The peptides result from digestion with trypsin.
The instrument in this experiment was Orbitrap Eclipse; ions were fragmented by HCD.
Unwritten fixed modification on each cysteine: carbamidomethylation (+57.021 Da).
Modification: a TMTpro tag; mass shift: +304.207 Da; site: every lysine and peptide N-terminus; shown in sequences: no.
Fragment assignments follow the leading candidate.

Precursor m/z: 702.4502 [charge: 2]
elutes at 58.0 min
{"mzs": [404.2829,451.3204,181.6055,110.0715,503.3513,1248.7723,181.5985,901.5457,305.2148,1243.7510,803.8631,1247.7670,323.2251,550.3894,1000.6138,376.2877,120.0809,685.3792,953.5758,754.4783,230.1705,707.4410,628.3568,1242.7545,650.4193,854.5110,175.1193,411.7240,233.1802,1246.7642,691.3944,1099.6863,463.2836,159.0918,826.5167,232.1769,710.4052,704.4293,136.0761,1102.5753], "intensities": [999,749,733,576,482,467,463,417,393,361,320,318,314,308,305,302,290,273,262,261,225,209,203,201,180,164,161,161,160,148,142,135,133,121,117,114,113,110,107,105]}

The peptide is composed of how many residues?
The peptide has 7 residues.

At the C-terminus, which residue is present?
Lysine (K)

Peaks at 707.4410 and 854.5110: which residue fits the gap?
Taking the difference yields 147.0700, in agreement with phenylalanine (F), residue mass 147.0684.

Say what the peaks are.
120.0809 (Imm-F), 305.2148 (intact tag), 376.2877 (a1), 404.2829 (b1), 451.3204 (y1), 503.3513 (b2), 550.3894 (y2), 650.4193 (b3), 707.4410 (b4), 754.4783 (y4), 826.5167 (a5), 854.5110 (b5), 901.5457 (y5), 953.5758 (b6), 1000.6138 (y6)

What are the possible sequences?
  VVFGFVK [99%]

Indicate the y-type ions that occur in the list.
y1, y2, y4, y5 and y6.

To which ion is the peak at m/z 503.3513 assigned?
Ion b2 is the peak at m/z 503.3513: the first 2 residues (VV), charge 1+.

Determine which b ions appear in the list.
b1, b2, b3, b4, b5 and b6.